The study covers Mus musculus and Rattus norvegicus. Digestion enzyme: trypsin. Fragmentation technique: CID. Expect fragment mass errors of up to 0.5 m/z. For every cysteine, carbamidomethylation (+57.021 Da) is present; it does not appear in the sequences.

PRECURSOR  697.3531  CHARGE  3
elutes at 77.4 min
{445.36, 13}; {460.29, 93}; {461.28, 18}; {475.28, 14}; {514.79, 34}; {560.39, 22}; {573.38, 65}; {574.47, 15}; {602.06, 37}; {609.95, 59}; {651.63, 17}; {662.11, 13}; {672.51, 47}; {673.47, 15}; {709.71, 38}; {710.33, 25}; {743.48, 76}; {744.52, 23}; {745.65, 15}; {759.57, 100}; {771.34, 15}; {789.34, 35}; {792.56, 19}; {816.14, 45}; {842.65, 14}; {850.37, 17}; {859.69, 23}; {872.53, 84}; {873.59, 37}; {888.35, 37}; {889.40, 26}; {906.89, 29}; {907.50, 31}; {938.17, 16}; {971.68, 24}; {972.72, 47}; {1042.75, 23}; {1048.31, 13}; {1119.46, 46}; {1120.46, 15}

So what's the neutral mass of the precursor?
Mass (neutral) 2089.037 Da, computed as (m/z − 1.00728) × 3.

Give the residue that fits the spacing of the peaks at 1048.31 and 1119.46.
Gap of 71.15 observed, consistent with residue mass 71.04 for alanine (A).

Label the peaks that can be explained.
759.57  b14^2
460.29  y4
872.53  y8
743.48  y7
573.38  y5
609.95  b11^2
972.72  b18^2
672.51  y6
1119.46  b10
816.14  b15^2
709.71  b13^2
873.59  y8 M+1
602.06  y11^2
888.35  b8
789.34  b7
906.89  b17-H2O^2
889.40  b8 M+1
971.68  y9
859.69  b16^2
1042.75  y10
744.52  y7 M+1
560.39  b10^2
461.28  y4 M+1
651.63  y12^2
850.37  b16-H2O^2
1120.46  b10 M+1
771.34  b7-H2O
574.47  y5 M+1
673.47  y6 M+1
1048.31  b9

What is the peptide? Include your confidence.
ECGAEELVCAVEAVISLLK, 99%

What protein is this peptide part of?
Protein unc-79 homolog (Unc79, Q0KK59, Mus musculus), residues 436 to 454; it is shared, with other genes numbering 1.